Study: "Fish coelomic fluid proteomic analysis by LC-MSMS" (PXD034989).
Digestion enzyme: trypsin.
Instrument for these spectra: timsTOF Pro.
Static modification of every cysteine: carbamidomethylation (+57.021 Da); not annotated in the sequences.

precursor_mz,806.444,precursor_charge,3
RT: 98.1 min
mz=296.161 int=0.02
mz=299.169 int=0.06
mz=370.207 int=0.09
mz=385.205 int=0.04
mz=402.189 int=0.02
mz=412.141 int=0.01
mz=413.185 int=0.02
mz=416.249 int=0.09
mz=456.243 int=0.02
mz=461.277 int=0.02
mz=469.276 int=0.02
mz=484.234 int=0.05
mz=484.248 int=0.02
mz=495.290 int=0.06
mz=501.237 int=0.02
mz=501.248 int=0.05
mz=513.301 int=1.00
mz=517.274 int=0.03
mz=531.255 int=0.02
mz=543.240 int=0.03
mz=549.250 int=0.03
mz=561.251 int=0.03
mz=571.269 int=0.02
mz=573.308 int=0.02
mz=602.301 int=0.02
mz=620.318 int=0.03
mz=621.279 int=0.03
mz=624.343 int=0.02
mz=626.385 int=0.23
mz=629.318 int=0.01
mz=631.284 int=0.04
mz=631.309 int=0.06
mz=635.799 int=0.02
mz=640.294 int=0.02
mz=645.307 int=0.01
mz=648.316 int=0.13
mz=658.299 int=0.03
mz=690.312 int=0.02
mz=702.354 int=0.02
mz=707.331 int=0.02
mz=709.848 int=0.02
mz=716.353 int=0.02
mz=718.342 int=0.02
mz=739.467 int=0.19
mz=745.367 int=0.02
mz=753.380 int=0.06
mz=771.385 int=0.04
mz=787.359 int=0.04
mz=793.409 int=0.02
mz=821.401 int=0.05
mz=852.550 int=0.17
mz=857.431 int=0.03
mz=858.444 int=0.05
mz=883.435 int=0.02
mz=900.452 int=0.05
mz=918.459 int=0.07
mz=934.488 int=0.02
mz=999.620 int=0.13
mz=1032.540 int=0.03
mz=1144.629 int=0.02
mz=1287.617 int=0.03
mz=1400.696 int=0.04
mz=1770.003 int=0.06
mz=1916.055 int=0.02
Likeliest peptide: AQVAMFPLSGESSLFILLPPTAK [high, 99%]
Explained intensity: 67%
Bond coverage: 12 of 22
Order not fixed by the main ion series: A1-V3, S9-L14, P20-K23
Interpreted peaks:
- 296.16: internal-PPT
- 299.17: b3
- 370.21: b4
- 416.25: y4
- 461.28: internal-SLFI
- 495.29: y5-H2O
- 501.25: b5
- 513.30: y5
- 571.27: internal-PLSGES
- 620.32: a6
- 626.39: y6
- 631.28: b6-NH3
- 648.32: b6
- 739.47: y7
- 745.37: b7
- 852.55: y8
- 858.44: b8
- 999.62: y9
- 1770.00: y17